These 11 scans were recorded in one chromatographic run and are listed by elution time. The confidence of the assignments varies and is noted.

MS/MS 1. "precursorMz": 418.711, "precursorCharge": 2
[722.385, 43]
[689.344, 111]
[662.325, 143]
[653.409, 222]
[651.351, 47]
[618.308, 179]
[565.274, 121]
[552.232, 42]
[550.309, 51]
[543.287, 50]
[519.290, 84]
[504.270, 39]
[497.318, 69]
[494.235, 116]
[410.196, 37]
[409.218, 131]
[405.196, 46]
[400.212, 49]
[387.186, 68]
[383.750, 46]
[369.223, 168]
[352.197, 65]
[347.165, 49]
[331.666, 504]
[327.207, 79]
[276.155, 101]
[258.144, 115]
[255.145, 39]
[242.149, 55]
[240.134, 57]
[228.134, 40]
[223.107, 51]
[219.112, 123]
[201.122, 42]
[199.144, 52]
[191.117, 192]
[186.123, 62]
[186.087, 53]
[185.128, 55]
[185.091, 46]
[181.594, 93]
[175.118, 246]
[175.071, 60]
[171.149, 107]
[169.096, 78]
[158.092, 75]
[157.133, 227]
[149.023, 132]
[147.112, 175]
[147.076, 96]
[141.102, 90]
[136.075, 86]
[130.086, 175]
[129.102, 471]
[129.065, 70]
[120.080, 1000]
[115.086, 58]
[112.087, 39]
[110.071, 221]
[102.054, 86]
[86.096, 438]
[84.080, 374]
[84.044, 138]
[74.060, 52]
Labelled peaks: Imm-E-H2O = 84.044, Imm-K-NH3 = 84.080, Imm-E = 102.054, Imm-F = 120.080, y1-H2O = 129.102, y1-NH3 = 130.086, y1 = 147.112, a2 = 191.117, b2 = 219.112, y2-H2O = 258.144, y2 = 276.155, y3-H2O = 387.186, y3 = 405.196, parent-NH3²⁺ = 410.196, y4 = 504.270, y5 = 618.308, y6 = 689.344
Assignment: FANVEEK
Confidence: 0.99
Cleavages seen: 6 of 6
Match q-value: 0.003
Protein: Neural cell adhesion molecule L1-like protein (CHL1, O00533)
Species: Homo sapiens

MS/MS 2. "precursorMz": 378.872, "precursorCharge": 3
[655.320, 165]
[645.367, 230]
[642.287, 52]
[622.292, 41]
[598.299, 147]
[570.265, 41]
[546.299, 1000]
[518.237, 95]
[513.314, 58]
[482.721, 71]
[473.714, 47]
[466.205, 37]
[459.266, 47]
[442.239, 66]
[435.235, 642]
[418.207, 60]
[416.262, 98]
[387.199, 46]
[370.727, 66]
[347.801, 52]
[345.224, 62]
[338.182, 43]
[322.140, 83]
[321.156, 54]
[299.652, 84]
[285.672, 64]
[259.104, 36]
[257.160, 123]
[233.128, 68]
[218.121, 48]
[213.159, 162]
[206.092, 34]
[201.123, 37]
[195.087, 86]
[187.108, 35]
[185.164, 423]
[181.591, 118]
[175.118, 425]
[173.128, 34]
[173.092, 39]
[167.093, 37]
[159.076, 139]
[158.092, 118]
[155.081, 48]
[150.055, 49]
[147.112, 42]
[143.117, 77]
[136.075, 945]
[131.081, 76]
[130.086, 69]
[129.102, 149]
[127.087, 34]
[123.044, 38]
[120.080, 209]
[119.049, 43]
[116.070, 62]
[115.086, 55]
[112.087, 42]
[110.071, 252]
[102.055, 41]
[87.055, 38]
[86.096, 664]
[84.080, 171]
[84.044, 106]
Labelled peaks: Imm-L/I = 86.096, Imm-N = 87.055, Imm-R-NH3 = 112.087, a2 = 127.087, b2 = 155.081, y1-NH3 = 158.092, y1 = 175.118, y5²⁺ = 257.160, y6²⁺ = 285.672, y3 = 345.224, y10²⁺ = 442.239, y5 = 513.314, b8 = 622.292
Assignment: PGPAGANGAPGLR
Confidence: 0.50

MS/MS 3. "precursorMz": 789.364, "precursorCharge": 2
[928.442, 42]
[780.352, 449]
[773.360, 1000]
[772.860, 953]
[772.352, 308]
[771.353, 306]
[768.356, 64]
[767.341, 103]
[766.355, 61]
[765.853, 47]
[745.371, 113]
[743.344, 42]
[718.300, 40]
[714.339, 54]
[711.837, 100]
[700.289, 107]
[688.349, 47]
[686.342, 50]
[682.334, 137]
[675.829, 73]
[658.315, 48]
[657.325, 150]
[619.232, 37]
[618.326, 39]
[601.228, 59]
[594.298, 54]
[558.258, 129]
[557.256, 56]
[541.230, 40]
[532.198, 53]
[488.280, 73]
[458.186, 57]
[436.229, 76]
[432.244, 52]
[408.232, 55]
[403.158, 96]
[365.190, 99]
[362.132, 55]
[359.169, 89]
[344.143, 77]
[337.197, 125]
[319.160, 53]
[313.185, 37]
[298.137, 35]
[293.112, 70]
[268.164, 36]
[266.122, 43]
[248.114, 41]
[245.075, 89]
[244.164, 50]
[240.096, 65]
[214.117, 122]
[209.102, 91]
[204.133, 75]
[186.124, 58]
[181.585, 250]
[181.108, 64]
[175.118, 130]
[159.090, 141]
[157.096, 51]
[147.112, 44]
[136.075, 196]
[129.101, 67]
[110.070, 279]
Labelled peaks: y1 = 175.118, y3 = 436.229, b5-NH3 = 541.230, b5 = 558.258, y5 = 594.298, b6 = 657.325, b7 = 772.352, parent-H2O²⁺ = 780.352
Assignment: SP(+15.99)KDNVDDPTGNFR
Confidence: 0.25

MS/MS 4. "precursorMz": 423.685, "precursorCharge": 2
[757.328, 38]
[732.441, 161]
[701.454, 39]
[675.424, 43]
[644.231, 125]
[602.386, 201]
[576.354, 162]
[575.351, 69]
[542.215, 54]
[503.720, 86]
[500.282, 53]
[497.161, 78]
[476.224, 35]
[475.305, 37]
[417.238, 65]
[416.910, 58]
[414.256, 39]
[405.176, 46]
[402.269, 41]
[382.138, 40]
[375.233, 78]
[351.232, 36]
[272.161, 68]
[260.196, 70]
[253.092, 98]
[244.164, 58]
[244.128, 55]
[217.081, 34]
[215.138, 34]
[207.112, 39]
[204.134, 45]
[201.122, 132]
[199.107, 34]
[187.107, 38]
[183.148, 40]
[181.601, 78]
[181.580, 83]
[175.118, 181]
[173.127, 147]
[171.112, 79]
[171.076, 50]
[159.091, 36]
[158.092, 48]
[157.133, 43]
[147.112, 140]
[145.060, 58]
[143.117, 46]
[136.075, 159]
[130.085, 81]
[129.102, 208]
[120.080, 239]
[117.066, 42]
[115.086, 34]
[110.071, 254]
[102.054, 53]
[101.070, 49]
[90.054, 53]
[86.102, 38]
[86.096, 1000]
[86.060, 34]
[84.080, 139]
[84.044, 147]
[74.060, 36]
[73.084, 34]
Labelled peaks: -
Assignment: no confident match

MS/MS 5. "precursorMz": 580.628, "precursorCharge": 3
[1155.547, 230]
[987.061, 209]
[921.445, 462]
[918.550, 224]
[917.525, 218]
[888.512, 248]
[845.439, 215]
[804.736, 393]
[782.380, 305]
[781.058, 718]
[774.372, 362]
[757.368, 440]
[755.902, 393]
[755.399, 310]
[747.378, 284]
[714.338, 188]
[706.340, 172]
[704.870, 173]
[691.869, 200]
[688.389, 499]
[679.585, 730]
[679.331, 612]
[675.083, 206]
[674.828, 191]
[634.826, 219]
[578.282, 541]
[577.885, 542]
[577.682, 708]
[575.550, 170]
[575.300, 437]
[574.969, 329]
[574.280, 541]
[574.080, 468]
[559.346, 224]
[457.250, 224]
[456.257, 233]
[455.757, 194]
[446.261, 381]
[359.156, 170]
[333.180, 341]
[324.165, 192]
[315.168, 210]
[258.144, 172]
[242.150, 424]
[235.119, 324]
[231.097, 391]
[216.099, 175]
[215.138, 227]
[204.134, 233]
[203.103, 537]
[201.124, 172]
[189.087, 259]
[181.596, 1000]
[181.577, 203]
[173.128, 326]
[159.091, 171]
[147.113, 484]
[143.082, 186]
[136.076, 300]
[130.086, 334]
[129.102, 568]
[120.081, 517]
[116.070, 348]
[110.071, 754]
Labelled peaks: Imm-H = 110.071, Imm-F = 120.081, a2 = 203.103, b2 = 231.097, b3 = 359.156, y4 = 457.250, y10²⁺ = 578.282, y11²⁺ = 634.826, y13²⁺ = 755.399, y13²⁺ M+1 = 755.902, y7 = 774.372, y8 = 921.445, y10 = 1155.547
Assignment: TEQILPHFSTEGPQR
Confidence: 0.99
Cleavages seen: 7 of 14
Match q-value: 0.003
Protein: Quinone oxidoreductase PIG3 (TP53I3, Q53FA7)
Species: Homo sapiens

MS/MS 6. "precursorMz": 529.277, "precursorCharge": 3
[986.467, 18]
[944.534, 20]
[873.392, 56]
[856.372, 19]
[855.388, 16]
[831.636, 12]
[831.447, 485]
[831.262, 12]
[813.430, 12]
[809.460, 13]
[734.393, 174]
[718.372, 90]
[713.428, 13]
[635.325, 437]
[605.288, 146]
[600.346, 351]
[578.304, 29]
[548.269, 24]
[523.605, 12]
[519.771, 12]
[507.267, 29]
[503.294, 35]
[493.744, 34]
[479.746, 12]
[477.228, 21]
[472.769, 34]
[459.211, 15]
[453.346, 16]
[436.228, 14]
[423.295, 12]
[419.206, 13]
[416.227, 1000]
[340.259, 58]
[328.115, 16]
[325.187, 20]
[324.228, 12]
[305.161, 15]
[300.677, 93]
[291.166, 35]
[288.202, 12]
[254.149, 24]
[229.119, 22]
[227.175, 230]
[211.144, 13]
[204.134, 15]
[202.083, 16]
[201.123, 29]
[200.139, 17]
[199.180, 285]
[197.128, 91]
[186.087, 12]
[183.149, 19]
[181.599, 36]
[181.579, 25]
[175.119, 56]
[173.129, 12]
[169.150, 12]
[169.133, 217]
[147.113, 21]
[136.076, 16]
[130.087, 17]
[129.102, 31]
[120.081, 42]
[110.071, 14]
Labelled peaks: y1 = 175.119, a2 = 201.123, b2 = 229.119, y2 = 288.202, y5²⁺ = 300.677, b4 = 459.211, y4 = 503.294, parent-NH3³⁺ = 523.605, y5 = 600.346, y6 = 713.428, y7-H2O = 809.460, b8-H2O = 855.388, b8-NH3 = 856.372, b8 = 873.392, b9 = 986.467
Assignment: IDETVNSNIPTNLR
Confidence: 0.99
Cleavages seen: 7 of 13
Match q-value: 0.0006
Protein: Fibrinogen beta chain (FGB, P02675)
Species: Homo sapiens

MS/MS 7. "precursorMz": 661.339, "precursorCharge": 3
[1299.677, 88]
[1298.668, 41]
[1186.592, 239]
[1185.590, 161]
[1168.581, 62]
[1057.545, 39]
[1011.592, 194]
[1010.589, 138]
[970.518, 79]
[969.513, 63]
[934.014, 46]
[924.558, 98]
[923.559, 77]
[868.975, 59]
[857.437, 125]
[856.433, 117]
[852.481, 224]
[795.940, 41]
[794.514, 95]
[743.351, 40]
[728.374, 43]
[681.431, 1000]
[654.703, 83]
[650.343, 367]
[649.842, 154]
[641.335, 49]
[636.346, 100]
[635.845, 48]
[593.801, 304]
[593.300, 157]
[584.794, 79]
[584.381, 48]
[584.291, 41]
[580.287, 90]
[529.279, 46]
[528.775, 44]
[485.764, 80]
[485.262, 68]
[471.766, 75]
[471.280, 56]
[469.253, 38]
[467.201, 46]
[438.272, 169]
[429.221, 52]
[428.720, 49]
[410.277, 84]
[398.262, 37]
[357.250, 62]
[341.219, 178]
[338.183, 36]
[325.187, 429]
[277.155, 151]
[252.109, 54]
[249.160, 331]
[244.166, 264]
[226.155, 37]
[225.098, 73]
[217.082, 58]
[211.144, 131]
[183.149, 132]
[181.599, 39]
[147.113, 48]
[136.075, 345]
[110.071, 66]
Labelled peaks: -
Assignment: unidentified

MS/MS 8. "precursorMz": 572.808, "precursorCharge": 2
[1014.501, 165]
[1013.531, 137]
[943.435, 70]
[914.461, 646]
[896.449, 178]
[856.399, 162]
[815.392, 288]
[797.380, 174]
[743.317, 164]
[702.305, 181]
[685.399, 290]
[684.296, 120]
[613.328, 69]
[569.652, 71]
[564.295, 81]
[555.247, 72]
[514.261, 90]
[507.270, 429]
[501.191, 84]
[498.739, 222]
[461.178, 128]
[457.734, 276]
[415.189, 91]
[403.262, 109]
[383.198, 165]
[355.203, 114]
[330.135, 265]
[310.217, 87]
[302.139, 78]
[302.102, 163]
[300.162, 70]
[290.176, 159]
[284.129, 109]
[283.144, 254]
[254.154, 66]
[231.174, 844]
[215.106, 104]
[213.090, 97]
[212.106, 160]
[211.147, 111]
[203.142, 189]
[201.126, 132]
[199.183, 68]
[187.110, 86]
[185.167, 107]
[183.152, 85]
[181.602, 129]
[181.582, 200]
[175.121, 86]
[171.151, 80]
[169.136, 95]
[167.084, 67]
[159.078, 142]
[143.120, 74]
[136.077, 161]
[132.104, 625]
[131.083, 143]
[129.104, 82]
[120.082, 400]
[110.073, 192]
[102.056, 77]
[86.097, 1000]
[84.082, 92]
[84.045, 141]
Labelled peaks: Imm-E-H2O = 84.045, Imm-L/I = 86.097, a1 = 102.056, y1 = 132.104, int VD-CO = 187.110, b2-H2O = 213.090, int VD = 215.106, y2 = 231.174, b3-H2O = 284.129, int GEL = 300.162, int DGE = 302.102, b3 = 302.139, b4-H2O = 383.198, int DGEL = 415.189, b6-H2O = 555.247, b7-H2O = 684.296, b7 = 702.305, b8-H2O = 797.380, b8 = 815.392, b9-H2O = 896.449, b9 = 914.461, b10 = 1013.531
Assignment: ETAVDGELVVL
Confidence: 0.99
Cleavages seen: 5 of 10
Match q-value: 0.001
Protein: Inter-alpha-trypsin inhibitor heavy chain H2 (ITIH2, P19823)
Species: Homo sapiens

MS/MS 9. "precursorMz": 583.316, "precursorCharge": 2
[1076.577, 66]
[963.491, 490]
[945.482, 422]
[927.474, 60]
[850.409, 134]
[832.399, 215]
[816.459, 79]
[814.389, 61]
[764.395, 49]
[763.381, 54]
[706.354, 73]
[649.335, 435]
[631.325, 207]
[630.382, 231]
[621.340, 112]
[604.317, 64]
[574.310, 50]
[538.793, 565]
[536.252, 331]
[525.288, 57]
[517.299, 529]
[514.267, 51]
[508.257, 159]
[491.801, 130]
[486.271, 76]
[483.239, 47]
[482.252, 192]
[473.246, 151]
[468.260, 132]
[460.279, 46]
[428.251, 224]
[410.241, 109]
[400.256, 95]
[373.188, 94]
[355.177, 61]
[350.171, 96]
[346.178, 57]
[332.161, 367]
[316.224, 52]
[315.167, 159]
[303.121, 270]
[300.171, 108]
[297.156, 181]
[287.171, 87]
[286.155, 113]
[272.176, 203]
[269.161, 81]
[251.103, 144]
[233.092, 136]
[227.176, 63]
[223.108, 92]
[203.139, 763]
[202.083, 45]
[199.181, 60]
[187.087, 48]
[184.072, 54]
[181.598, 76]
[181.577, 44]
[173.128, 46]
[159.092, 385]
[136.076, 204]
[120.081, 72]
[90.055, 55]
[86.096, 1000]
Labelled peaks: Imm-L/I = 86.096, y1 = 90.055, Imm-Y = 136.076, Imm-W = 159.092, int GGS-H2O = 184.072, int IL-CO = 199.181, int GGS = 202.083, y2 = 203.139, a2 = 223.108, int IL = 227.176, b2-H2O = 233.092, b2 = 251.103, int WI-CO = 272.176, int VW = 286.155, int WI = 300.171, int IGGS = 315.167, y3 = 316.224, b3-H2O = 332.161, b3 = 350.171, int SVW-H2O = 355.177, int SVW = 373.188, y5 = 460.279, int SVWI = 486.271, a4 = 508.257, y6 = 517.299, b4 = 536.252, parent-H2O²⁺ = 574.310, a5 = 621.340, y7 = 630.382, b5-H2O = 631.325, b5 = 649.335, b6 = 706.354, b7 = 763.381, y8 = 816.459, b8-H2O = 832.399, b8 = 850.409, b9-H2O = 945.482, b9 = 963.491, b10 = 1076.577
Assignment: YSVWIGGSILA
Confidence: 0.99
Cleavages seen: 9 of 10
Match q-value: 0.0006

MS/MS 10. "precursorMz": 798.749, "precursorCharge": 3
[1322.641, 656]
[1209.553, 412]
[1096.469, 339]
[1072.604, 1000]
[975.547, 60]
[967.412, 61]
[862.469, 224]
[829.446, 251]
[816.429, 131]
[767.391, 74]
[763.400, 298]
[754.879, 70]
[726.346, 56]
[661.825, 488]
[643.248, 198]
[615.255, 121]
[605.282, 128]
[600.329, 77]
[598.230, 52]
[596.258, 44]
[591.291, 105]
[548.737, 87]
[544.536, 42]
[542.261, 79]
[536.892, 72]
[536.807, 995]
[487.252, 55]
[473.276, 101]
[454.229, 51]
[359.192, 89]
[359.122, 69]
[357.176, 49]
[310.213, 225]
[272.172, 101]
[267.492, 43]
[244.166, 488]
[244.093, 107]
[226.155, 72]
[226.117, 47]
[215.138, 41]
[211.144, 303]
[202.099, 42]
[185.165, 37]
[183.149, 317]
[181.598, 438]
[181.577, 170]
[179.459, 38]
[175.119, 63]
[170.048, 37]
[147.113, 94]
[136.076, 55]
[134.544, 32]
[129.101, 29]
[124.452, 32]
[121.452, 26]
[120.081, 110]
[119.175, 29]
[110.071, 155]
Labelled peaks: Imm-H = 110.071, Imm-F = 120.081, y1-H2O = 129.101, Imm-Y = 136.076, y1 = 147.113, int PL-CO = 183.149, int PL = 211.144, y2-H2O = 226.155, int EN = 244.093, y2 = 244.166, int PLV = 310.213, int LNE = 357.176, b3 = 359.122, y3 = 359.192, int PLNE = 454.229, int PLVY = 473.276, y4 = 487.252, y9²⁺ = 536.807, b9²⁺ = 548.737, y5 = 600.329, b10²⁺ = 605.282, a5 = 615.255, b5 = 643.248, b11²⁺ = 661.825, y6 = 763.400, b14²⁺ = 816.429, y7 = 862.469, y8 = 975.547, y9 = 1072.604, b9 = 1096.469, b10 = 1209.553, b11 = 1322.641
Assignment: DENFHPLNELIPLVYIQDPK
Confidence: 0.99
Cleavages seen: 13 of 19
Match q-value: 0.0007
Protein: Alpha-2-macroglobulin (A2M, P01023)
Species: Homo sapiens

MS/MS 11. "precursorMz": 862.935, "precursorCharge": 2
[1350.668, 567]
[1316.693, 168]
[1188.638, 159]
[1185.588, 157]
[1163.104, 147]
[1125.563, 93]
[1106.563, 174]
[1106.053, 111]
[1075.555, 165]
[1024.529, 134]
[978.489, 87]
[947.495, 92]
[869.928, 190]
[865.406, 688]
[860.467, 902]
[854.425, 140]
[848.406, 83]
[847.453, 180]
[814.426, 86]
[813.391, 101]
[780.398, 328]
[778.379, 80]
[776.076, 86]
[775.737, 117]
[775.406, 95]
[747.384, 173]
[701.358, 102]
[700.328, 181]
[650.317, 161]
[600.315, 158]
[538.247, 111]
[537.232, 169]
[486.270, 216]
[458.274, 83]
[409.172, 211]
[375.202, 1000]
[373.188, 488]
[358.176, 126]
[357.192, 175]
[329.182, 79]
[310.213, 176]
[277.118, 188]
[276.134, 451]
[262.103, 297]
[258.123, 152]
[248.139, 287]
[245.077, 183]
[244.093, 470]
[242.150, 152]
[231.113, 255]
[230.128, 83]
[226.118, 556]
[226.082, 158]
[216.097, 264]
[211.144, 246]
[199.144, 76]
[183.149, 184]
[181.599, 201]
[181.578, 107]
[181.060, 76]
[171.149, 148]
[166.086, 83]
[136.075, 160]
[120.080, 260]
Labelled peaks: Imm-F = 120.080, y1 = 166.086, int SQ = 216.097, int NE-H2O = 226.082, int PQ = 226.118, int QL = 242.150, int NE = 244.093, a2 = 248.139, b2-H2O = 258.123, b2 = 276.134, y2-H2O = 277.118, int ISQ = 329.182, b3-H2O = 357.192, b3-NH3 = 358.176, int PQF = 373.188, b3 = 375.202, y3 = 409.172, int PQFI = 486.270, y4 = 537.232, b5 = 600.315, y5 = 650.317, int PQFISQ = 701.358, b6 = 747.384, y6 = 778.379, parent-NH3²⁺ = 854.425, b7 = 860.467, y7 = 865.406, b8 = 947.495, y8 = 978.489, b9 = 1075.555, y9 = 1125.563, b10 = 1188.638, b11 = 1316.693, y11 = 1350.668
Assignment: QFVPQFISQLQNEF
Confidence: 0.98
Cleavages seen: 10 of 13
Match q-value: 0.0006
Protein: Collagen alpha-2(VI) chain (COL6A2, P12110)
Species: Homo sapiens

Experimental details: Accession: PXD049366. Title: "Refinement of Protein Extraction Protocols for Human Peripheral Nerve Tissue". Material from Homo sapiens was analysed. Sample conditions: material: sural nerve tissue, fresh frozen; extract: RIPA buffer then 8 M urea, Bullet Blender; dose: 4700 µg tissue. Proteins were digested with trypsin. Fragmentation was carried out by HCD, with Orbitrap Eclipse as the instrument.